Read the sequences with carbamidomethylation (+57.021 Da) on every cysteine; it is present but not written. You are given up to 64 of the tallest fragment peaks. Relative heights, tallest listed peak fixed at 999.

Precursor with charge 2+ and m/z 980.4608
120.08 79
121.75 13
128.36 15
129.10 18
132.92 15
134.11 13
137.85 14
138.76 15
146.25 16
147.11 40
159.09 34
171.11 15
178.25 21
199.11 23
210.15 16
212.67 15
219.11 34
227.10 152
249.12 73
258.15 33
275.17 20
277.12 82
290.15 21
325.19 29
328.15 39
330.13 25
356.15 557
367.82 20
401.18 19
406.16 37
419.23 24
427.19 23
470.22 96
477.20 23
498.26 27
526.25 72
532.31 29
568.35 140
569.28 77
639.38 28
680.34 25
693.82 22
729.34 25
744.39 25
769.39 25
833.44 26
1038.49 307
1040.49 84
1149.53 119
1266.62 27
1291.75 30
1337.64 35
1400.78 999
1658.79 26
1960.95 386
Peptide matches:
1. FEEAFAVQPGDTVVCYK | very likely
Modified residues: only the fixed ones
Calculated mass: 1958.9084 Da
Explained intensity: 23%
Bonds covered: 7 of 16
Protein match: Translation initiation factor IF-2, mitochondrial (LOC113492461, A0A7E5VBP5)
Organism: Trichoplusia ni
Measured neutral mass: 1958.907 Da
Matched peaks:
- 120.08: imm(F)
- 129.10: y1-18
- 147.11: y1
- 249.12: a2
- 277.12: b2
- 290.15: int AFA
- 325.19: int VQP
- 330.13: int EEA
- 406.16: b3
- 477.20: b4
- 569.28: y4
- 769.39: y6
- 1038.49: y9
- 1149.53: y10-17

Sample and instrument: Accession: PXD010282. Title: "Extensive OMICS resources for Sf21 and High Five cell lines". The study covers Spodoptera frugiperda and Trichoplusia ni. Sample conditions: strain: High Five; material: cells; extract: tryptic peptides, high pH reversed-phase prefractionated; method: MaxQuant Andromeda peak list, HCD FTMS. Cleavage enzyme: trypsin. These are deconvoluted peaks, so an ion of higher charge, the precursor included, can appear at its 1+ m/z.